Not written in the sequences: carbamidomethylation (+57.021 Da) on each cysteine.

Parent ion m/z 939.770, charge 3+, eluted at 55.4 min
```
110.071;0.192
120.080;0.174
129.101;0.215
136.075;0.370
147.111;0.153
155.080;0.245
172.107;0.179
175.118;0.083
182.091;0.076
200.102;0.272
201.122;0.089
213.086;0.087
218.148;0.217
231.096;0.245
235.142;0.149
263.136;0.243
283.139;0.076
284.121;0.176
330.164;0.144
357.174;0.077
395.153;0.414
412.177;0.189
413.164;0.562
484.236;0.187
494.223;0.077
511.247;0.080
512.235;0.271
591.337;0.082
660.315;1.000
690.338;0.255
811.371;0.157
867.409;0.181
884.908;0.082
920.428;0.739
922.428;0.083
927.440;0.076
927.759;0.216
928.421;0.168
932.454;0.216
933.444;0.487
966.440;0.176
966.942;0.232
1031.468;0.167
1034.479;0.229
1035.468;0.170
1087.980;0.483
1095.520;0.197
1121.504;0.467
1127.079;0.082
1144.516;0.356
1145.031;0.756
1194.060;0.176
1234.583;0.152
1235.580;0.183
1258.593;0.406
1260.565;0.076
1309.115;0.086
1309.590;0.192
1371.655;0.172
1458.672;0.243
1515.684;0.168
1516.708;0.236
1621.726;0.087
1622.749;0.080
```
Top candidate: QATEVLNEYFYSHLSNPYPSEEAK at M+1 (confidence 0.90)
Mods: none; Calculated monoisotopic mass: 2815.2977 Da; Share of listed intensity explained: 69%; Species: Homo sapiens; Neutral mass: 2816.288 Da (M+1 peak); Stretches of unproven order: Q1-A2, N7-E8, P17-Y18, P19-E22
Peaks accounted for:
```
110.071;0.192 "imm H"
120.080;0.174 "imm F"
129.101;0.215 "y1-H2O"
136.075;0.370 "imm Y"
147.111;0.153 "y1"
155.080;0.245 "unassigned"
172.107;0.179 "a2"
175.118;0.083 "unassigned"
182.091;0.076 "b2-H2O"
200.102;0.272 "b2"
201.122;0.089 "y2-NH3"
213.086;0.087 "int TE-H2O"
218.148;0.217 "y2"
231.096;0.245 "int TE"
235.142;0.149 "unassigned"
263.136;0.243 "unassigned"
283.139;0.076 "b3-H2O"
284.121;0.176 "b3-NH3"
330.164;0.144 "y3-NH3"
357.174;0.077 "int LNE"
395.153;0.414 "unassigned"
412.177;0.189 "b4-H2O"
413.164;0.562 "b4-NH3"
484.236;0.187 "unassigned"
494.223;0.077 "unassigned"
511.247;0.080 "b5-H2O"
512.235;0.271 "b5-NH3"
591.337;0.082 "unassigned"
660.315;1.000 "y6"
690.338;0.255 "unassigned"
811.371;0.157 "y14++"
867.409;0.181 "b8-H2O"
884.908;0.082 "y15++"
920.428;0.739 "y8"
922.428;0.083 "unassigned"
927.440;0.076 "unassigned"
927.759;0.216 "unassigned"
928.421;0.168 "unassigned"
932.454;0.216 "unassigned"
933.444;0.487 "parent-H2O+++"
966.440;0.176 "y16++"
966.942;0.232 "y16++ 13C"
1031.468;0.167 "b9-NH3"
1034.479;0.229 "y9"
1035.468;0.170 "unassigned"
1087.980;0.483 "y18++"
1095.520;0.197 "unassigned"
1121.504;0.467 "y10"
1127.079;0.082 "unassigned"
1144.516;0.356 "y19++"
1145.031;0.756 "unassigned"
1194.060;0.176 "y20++"
1234.583;0.152 "y11"
1235.580;0.183 "y11 13C"
1258.593;0.406 "y21++"
1260.565;0.076 "unassigned"
1309.115;0.086 "y22++"
1309.590;0.192 "unassigned"
1371.655;0.172 "y12"
1458.672;0.243 "y13"
1515.684;0.168 "unassigned"
1516.708;0.236 "unassigned"
1621.726;0.087 "y14"
1622.749;0.080 "unassigned"
```

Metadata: Sample: Homo sapiens. Cleaved with trypsin. For these spectra the fragmentation method was HCD.